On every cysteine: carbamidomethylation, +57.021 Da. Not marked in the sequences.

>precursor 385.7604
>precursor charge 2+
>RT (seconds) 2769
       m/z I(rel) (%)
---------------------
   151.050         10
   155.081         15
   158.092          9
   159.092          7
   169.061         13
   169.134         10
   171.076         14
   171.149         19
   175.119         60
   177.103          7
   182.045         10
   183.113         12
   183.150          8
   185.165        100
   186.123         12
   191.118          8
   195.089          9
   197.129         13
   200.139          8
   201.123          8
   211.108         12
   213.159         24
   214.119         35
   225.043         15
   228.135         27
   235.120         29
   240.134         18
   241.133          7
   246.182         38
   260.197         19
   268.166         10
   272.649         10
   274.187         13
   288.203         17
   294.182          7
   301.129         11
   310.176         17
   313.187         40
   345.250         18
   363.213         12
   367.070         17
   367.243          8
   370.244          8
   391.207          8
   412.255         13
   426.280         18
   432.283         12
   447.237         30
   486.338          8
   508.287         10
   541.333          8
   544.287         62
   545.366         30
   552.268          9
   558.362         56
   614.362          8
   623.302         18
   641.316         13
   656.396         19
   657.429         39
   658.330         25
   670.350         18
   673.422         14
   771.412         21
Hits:
* LVNVVVK (0.98)
Modifications: none; Molecular formula: C36H67N9O9; Precursor mass error: +0.1 ppm; Explained intensity: 29%; Bond coverage: 4 of 6
Explained peaks: 246.18: y2 | 345.25: y3 | 558.36: y5 | 657.43: y6 | 213.16: b2 | 541.33: y5-NH3 | 310.18: b3-NH3 | 185.17: a2 | 313.19: int. VNV | 412.26: int. VNVV
Further peaks fit a co-eluting peptide: EGVVLNPHYK, 3+, precursor 385.88. Ions: 447.24: y3 | 544.29: y4 | 658.33: y5 | 771.41: y6

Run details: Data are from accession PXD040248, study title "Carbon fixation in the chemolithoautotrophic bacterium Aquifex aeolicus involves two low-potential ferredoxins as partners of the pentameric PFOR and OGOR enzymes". The biological material was derived from Aquifex aeolicus. Experimental condition: strain: VF5; material: cells; medium: SME mineral medium with thiosulfate under H2/CO2; time: late exponential phase; extract: total protein extract (5% SDS), S-Trap digestion. Enzymatic digestion was performed using trypsin. Precursors were fragmented using HCD; instrument: Q Exactive.